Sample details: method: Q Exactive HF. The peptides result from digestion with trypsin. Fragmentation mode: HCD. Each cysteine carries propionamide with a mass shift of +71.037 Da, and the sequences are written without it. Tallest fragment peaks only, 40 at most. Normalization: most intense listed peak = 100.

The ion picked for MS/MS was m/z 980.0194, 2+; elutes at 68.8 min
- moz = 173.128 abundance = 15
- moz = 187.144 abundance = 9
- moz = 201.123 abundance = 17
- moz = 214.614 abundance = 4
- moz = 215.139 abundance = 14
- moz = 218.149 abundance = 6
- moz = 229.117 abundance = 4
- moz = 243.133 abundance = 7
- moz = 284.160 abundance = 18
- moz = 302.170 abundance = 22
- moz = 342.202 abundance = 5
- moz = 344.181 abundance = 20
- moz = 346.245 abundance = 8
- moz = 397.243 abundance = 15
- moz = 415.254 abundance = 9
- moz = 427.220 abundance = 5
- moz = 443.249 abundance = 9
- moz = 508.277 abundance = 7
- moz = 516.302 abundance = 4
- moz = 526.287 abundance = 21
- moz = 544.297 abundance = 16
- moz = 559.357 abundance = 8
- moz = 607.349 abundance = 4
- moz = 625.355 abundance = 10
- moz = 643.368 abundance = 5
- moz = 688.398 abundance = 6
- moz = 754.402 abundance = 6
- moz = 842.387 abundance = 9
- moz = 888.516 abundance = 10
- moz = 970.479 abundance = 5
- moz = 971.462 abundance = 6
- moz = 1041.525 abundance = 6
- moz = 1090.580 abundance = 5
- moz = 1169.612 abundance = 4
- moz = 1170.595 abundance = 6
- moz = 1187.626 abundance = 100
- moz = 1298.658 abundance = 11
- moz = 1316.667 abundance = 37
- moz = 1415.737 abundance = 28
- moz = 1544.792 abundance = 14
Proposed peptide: TVTLEVEPSDSIENVKAK
Chance of being right: 0.99
Modified residues: none; Formula: C84H143N21O32; Explained intensity: 91%; Cleavages seen: 12 of 17; Observed mass: 1958.024 Da
Assigned peaks:
ion	m/z
a2	173.128
int(TL-CO)	187.144
b2	201.123
int(TL)	215.139
y2	218.149
int(EV)	229.117
int(LE)	243.133
b3-H2O	284.160
b3	302.170
int(LEV)	342.202
int(TLE)	344.181
y3	346.245
b4-H2O	397.243
b4	415.254
int(VTLE)	443.249
a5	516.302
b5-H2O	526.287
b5	544.297
y5	559.357
b6-H2O	625.355
b6	643.368
y6	688.398
b7-H2O	754.402
y8	888.516
y10	1090.580
y11-H2O	1169.612
y11-NH3	1170.595
y11	1187.626
y12-H2O	1298.658
y12	1316.667
y13	1415.737
y14	1544.792